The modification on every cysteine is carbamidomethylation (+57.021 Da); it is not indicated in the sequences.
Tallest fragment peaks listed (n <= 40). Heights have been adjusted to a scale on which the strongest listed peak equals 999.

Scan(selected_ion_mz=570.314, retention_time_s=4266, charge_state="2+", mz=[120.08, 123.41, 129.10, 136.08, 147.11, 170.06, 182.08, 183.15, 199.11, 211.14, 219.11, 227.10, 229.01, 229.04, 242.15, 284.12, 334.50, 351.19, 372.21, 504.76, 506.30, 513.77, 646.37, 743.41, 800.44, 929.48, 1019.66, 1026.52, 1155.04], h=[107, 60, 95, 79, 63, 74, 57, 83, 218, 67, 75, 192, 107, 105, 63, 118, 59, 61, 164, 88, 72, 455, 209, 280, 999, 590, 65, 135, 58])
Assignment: LPEGPPNFLR
Confidence: 0.99
Mods: none; Calculated monoisotopic mass: 1138.6135 Da; Matched intensity: 77%; Cleavages seen: 5 of 9; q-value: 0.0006; Measured neutral mass: 1138.613 Da
Interpreted peaks: 120.08 = imm(F), 183.15 = a2, 199.11 = internal-PE-CO, 211.14 = b2, 227.10 = internal-PE, 284.12 = internal-PEG, 372.21 = y6++, 504.76 = y9-H2O++, 513.77 = y9++, 646.37 = y5, 743.41 = y6, 800.44 = y7, 929.48 = y8, 1026.52 = y9

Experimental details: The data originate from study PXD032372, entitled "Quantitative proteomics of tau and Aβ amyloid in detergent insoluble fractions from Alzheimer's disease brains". Sample source (organism): Homo sapiens. Cleaved with trypsin. MS instrument: Orbitrap Eclipse | fragmentation: HCD.